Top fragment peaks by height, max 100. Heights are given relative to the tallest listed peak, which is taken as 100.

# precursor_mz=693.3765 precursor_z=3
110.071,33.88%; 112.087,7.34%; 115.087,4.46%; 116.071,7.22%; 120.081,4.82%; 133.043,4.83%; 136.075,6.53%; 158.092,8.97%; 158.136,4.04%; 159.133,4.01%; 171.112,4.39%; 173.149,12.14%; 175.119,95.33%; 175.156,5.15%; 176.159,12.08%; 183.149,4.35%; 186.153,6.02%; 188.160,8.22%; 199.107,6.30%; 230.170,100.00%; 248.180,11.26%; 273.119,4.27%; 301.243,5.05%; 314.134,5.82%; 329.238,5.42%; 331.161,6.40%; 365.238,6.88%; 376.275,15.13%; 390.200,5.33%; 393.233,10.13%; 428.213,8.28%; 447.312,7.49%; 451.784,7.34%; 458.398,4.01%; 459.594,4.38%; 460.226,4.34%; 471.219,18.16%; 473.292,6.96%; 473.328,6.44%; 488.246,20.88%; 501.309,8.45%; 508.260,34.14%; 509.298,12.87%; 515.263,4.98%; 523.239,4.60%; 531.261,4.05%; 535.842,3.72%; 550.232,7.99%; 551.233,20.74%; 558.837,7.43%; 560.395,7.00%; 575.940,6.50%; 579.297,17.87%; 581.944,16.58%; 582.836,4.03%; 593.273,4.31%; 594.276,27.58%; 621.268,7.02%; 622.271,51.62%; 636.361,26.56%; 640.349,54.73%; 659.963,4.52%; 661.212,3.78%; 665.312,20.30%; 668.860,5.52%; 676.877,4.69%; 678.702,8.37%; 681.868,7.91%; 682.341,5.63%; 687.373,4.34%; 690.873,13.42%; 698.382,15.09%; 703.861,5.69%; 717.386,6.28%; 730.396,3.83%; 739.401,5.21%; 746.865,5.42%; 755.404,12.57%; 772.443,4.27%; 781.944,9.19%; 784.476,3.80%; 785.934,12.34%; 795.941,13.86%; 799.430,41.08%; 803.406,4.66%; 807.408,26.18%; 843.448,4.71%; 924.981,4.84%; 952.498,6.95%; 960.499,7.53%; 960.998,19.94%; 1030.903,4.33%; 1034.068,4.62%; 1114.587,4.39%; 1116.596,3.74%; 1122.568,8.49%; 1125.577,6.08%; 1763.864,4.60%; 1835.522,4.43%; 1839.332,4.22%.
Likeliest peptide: [TMT6plex]-YDAIDK[TMT6plex]DTPIPTDR
Confidence: confident, 99%
Runners-up: none
Formula: C86[13C]8H150N20[15N]2O30
Theoretical neutral mass: 2077.1097 Da
Mass error: -1.0 ppm
Explained intensity: 49%
Bonds covered: 10 of 13
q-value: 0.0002
From protein: TBC domain-containing protein kinase-like protein (Tbck, Q8BM85)
Protein's organism: Mus musculus
Matched peaks:
- immonium R-NH3, 112.087
- immonium Y, 136.075
- y_1-NH3, 158.092
- y_1, 175.119
- intact tag, 230.170
- y_2-NH3, 273.119
- internal-DTP, 314.134
- a_1, 365.238
- b_1, 393.233
- y_4-NH3, 471.219
- y_4, 488.246
- b_2, 508.260
- b_3, 579.297
- b_6++, 582.836
- y_9++, 636.361
- b_7++, 640.349
- b_8-H2O++, 681.868
- precursor-H2O+++, 687.373
- b_8++, 690.873
- y_6, 698.382
- b_9-H2O++, 730.396
- b_9++, 739.401
- y_12++, 785.934
- b_10++, 795.941
- y_7, 799.430
- b_5, 807.408
- y_13++, 843.448
- b_13++, 952.498

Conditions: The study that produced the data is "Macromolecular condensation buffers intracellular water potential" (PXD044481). The sample was sourced from Mus musculus. Recorded for this sample: material: primary lung fibroblasts; tmt channels: control, hypoosmotic, hyperosmotic, low temperature, high temperature (duplicates) mixed in one run. enzyme=trypsin. Acquired on Q Exactive with HCD.